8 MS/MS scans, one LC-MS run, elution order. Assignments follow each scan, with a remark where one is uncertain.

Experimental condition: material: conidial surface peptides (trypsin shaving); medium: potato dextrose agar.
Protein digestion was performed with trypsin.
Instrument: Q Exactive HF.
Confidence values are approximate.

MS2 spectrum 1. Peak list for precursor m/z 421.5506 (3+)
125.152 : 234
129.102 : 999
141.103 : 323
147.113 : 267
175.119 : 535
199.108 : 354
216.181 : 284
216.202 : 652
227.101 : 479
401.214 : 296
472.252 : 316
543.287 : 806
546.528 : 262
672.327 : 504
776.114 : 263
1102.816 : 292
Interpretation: KANSAAEASAQSK
Match confidence: high
Matched peaks:
y_1 147.11
b_4 401.21
b_5 472.25
b_6 543.29
b_7 672.33
y_1-H2O 129.10

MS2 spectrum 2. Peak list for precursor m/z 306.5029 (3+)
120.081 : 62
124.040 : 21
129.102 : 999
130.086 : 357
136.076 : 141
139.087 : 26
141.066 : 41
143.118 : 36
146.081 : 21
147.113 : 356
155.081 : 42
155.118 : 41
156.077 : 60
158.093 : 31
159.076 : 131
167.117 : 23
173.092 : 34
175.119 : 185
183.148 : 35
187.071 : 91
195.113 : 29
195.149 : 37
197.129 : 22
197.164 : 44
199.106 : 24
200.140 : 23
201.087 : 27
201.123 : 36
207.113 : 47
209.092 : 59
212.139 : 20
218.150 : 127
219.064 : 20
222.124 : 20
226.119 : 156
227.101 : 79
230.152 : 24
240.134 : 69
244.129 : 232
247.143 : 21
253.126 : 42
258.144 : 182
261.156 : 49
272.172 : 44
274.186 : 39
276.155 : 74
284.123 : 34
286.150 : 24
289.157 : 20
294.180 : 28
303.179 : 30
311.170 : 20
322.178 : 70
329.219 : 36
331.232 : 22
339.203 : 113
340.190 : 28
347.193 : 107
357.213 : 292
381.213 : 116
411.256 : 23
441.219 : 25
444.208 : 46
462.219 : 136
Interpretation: unknown

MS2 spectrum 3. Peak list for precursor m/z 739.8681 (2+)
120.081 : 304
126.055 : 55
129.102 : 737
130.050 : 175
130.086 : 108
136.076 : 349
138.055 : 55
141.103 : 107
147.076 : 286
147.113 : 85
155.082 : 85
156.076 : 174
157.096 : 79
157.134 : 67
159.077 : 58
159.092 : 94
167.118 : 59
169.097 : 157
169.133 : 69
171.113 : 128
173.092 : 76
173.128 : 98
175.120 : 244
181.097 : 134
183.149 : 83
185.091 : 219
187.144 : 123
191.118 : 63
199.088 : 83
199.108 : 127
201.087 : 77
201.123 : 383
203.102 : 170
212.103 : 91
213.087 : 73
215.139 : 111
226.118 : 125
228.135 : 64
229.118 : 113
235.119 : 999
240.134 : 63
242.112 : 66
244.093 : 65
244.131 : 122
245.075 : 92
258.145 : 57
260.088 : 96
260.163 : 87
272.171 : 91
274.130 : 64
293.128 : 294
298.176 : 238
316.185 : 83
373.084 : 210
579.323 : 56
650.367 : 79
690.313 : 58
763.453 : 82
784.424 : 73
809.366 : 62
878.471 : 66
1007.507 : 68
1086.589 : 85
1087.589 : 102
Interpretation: no peptide assigned

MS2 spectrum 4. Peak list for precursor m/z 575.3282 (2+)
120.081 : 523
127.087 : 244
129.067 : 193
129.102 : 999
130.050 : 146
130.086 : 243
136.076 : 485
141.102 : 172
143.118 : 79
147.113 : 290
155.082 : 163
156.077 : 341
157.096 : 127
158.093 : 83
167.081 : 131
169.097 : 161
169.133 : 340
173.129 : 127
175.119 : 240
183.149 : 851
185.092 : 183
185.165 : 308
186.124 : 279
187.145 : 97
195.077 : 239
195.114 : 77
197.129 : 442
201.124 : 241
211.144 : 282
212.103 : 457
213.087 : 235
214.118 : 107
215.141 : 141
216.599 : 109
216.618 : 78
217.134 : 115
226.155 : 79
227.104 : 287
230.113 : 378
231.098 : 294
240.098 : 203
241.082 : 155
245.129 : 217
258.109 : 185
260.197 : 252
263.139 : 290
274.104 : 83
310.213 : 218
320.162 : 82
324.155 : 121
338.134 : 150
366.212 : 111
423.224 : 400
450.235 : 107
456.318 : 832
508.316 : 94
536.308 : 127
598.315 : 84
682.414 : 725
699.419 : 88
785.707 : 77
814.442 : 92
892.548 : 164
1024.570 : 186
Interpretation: QEPIPEPVIK
Match confidence: high
Matched peaks:
y_1 147.11
y_2 260.20
y_4 456.32
y_6 682.41
y_8 892.55
b_2 258.11
y_1-H2O 129.10
y_1-NH3 130.09
b_2-H2O 240.10
b_2-NH3 241.08
b_3-NH3 338.13
b_4-H2O 450.24
a_2 230.11
int(PVI) 310.21
int(PEP) 324.16
int(PEPV) 423.22
int(PEPVI) 536.31

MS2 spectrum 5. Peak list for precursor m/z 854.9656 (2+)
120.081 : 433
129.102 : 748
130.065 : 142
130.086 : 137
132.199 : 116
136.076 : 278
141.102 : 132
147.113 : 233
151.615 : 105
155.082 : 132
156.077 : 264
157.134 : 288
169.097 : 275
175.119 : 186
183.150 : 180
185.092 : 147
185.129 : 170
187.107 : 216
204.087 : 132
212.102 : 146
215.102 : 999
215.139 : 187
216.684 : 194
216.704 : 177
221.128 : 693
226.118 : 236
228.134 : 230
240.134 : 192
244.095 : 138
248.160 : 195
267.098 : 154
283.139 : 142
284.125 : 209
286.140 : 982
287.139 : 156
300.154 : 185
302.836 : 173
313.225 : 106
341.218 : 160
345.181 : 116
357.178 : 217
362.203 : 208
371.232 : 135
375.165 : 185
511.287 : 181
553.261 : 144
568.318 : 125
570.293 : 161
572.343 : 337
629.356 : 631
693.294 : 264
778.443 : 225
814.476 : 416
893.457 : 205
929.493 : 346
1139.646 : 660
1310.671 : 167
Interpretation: none found

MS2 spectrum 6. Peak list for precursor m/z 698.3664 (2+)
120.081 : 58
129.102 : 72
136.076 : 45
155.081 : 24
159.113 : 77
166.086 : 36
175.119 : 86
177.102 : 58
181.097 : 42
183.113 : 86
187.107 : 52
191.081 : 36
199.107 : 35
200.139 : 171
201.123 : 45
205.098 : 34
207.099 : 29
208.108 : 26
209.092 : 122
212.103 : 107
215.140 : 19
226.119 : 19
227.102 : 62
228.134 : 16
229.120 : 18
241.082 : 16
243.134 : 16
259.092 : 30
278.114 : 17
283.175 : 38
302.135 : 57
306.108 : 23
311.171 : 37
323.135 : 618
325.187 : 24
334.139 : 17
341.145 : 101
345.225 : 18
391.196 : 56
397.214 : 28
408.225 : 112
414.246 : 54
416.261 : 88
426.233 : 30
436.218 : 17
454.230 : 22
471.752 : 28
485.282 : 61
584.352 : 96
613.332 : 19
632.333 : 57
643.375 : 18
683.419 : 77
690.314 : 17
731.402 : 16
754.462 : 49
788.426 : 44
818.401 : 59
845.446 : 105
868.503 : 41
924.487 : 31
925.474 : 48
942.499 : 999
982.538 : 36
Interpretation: no reliable match

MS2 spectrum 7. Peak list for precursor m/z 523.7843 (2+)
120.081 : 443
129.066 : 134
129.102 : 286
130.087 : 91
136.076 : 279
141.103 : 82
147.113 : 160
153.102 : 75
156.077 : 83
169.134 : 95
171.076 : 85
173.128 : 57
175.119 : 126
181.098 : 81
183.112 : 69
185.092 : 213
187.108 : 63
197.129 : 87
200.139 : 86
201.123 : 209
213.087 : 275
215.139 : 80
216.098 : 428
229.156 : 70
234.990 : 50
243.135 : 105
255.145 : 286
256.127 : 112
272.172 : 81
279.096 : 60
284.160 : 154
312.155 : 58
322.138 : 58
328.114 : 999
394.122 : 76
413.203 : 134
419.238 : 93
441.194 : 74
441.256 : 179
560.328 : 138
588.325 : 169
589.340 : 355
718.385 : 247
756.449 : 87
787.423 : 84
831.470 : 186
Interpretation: TNLEGIFPR
Match confidence: high
Matched peaks:
y_1 175.12
y_2 272.17
y_3 419.24
y_5 589.34
y_6 718.39
y_7 831.47
b_2 216.10
y_2-NH3 255.15
b_3-NH3 312.16
b_4-NH3 441.19
Imm-F 120.08

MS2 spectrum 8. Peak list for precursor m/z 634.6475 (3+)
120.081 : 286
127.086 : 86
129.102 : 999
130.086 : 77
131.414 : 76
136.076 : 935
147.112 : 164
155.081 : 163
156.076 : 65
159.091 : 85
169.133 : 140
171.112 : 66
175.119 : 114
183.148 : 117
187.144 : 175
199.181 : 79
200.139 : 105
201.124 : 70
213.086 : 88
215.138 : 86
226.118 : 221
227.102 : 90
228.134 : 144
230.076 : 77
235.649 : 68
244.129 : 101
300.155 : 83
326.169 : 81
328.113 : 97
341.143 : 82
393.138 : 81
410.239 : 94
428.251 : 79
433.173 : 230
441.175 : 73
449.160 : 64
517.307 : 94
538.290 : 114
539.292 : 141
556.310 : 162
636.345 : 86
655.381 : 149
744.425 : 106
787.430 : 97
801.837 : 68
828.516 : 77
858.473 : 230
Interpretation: none found